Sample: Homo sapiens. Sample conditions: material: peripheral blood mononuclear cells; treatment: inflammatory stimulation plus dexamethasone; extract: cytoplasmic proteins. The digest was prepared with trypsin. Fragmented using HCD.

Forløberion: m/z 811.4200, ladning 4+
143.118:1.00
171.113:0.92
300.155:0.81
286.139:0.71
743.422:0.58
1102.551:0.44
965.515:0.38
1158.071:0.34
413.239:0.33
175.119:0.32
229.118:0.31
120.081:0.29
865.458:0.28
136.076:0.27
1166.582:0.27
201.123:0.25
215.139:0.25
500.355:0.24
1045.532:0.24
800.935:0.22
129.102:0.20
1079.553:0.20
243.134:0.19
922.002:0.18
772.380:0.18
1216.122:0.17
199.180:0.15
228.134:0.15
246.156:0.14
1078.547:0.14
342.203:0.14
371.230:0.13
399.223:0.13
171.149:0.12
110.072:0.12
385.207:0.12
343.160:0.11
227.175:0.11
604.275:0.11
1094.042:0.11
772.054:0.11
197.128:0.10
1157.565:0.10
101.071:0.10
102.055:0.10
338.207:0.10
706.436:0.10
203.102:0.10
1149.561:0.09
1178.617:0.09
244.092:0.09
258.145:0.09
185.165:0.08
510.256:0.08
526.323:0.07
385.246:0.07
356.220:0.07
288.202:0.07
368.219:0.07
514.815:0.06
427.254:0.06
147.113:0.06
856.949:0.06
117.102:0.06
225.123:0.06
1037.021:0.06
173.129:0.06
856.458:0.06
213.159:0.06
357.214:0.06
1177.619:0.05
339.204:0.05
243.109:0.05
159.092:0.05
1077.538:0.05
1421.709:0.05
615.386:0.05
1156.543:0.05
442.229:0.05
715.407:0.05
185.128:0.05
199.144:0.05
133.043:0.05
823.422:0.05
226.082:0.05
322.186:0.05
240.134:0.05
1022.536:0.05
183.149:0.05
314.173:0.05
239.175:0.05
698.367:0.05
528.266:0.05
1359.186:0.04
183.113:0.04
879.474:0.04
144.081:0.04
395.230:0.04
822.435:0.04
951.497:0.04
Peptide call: AVELLGDIVQNC(cam)SLEDSQIEKERDVILR with an M+1 precursor (prob. 0.85) or AVELLGDIVQ(deam)NC(cam)SLEDSQIEKERDVILR (prob. 0.05)
PTMs: carbamidomethylation on C12 | Formula: C137H233N39O49S | Theoretical neutral mass: 3240.6660 Da | Explained intensity: 72% | Protein: Cytochrome b-c1 complex subunit 1, mitochondrial (UQCRC1, P31930) | Protein positions: 143-170 | Protein's organism: Homo sapiens | Observed mass: 3241.651 Da (M+1 peak) | Order not fixed by the main ion series: A1-V2, G6-D7, S17-E20, K21-R23, V25-I26
Explained peaks for the first candidate:
- y1, 175.12
- y2, 288.20
- y4, 500.36
- y5, 615.39
- y8^2+, 514.82
- y12^2+, 743.42
- y13^2+, 800.94
- y14^2+, 865.46
- y15^2+, 922.00
- y16^2+, 965.52
- y17^2+, 1045.53
- y18^2+, 1102.55
- y19^2+, 1166.58
- y20^2+, 1216.12
- b2, 171.11
- b3, 300.16
- b4, 413.24
- b5, 526.32
- b7, 698.37
- y14-18^2+, 856.46
- y14-17^2+, 856.95
- y17-17^2+, 1037.02
- y18-17^2+, 1094.04
- y19-17^2+, 1158.07
- b4-18, 395.23
- a2, 143.12
- a4, 385.25
- SL-28 internal, 173.13
- SL-18 internal, 183.11
- IV-28 internal, 185.17
- LL-28 internal, 199.18
- SL internal, 201.12
- IV internal, 213.16
- EL-28 internal, 215.14
- EL-18 internal, 225.12
- LL internal, 227.18
- VQ internal, 228.13
- VE internal, 229.12
- EK-18 internal, 240.13
- QN internal, 243.11
- EL internal, 243.13
- EK internal, 258.15
- LGD internal, 286.14
- ELL-18 internal, 338.21
- VEL internal, 342.20
- ELL internal, 356.22
- IEK internal, 371.23
- GDIV internal, 385.21
- LLGD internal, 399.22
- immonium Q, 101.07
- immonium E, 102.06
- immonium C(cam), 133.04